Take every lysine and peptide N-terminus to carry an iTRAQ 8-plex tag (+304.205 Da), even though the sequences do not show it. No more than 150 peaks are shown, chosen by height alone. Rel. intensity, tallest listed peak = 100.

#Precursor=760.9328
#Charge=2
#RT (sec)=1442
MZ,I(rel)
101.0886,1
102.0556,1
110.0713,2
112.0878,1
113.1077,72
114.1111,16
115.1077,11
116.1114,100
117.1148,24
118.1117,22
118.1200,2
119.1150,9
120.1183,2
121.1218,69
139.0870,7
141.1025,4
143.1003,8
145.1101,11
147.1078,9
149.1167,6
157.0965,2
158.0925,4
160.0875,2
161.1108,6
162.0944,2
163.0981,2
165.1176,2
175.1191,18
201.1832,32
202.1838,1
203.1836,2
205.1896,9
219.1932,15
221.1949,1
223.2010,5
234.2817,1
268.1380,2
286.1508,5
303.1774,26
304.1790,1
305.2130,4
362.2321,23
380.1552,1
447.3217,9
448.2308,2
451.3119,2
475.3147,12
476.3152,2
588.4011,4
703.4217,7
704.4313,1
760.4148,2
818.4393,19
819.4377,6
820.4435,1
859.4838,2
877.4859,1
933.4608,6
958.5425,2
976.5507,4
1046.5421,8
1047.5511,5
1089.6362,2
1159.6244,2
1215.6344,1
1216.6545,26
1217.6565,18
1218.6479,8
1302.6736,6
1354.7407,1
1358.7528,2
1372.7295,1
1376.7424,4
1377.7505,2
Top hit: GIIDSSVIEQR (confidence 0.99)
Elemental formula: C58[13C]7H113N18[15N]O22
Calculated monoisotopic mass: 1519.8513 Da
Explained intensity: 71%
Bonds covered: 9 of 10
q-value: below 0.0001
Protein: Calcium-transporting ATPase (A0A3Q1EGS4)
Position in protein: 762-772
Organism: Acanthochromis polyacanthus
Neutral mass: 1519.851 Da
Marked peaks:
* 116.1114 = reporter
* 113.1077 = reporter
* 121.1218 = reporter
* 303.1774 = y2
* 117.1148 = reporter
* 362.2321 = b1
* 118.1117 = reporter
* 818.4393 = y7
* 175.1191 = y1
* 114.1111 = reporter
* 475.3147 = b2
* 115.1077 = reporter
* 447.3217 = a2
* 119.1150 = reporter
* 1046.5421 = y9
* 703.4217 = b4
* 933.4608 = y8
* 819.4377 = y7+i
* 286.1508 = y2-NH3
* 1047.5511 = y9+i
* 588.4011 = b3
* 158.0925 = y1-NH3
* 305.2130 = whole tag
* 976.5507 = b7
* 1089.6362 = b8
* 1159.6244 = y10
* 859.4838 = b6-H2O
* 118.1200 = reporter
* 958.5425 = b7-H2O
* 476.3152 = b2+i
* 120.1183 = reporter
* 877.4859 = b6
* 304.1790 = y2+i
* 704.4313 = b4+i
* 820.4435 = y7+2i
* 112.0878 = imm R-NH3
* 102.0556 = imm E

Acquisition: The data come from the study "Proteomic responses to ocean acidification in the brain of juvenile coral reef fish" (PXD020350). The sample was prepared from Acanthochromis polyacanthus. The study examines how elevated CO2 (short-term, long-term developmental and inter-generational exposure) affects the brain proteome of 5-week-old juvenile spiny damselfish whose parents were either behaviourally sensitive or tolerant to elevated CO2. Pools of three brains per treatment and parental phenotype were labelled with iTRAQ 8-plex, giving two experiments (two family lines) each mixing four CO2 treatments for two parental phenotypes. Experimental condition: material: whole brain; time: juvenile, 5 weeks old; extract: protein, tryptic peptides, SCX fractionated; mixed channels: control and elevated CO2 (short-term, long-term, inter-generational) for sensitive and tolerant parental phenotypes. The proteins were cleaved with trypsin. Spectra were acquired on Q Exactive HF.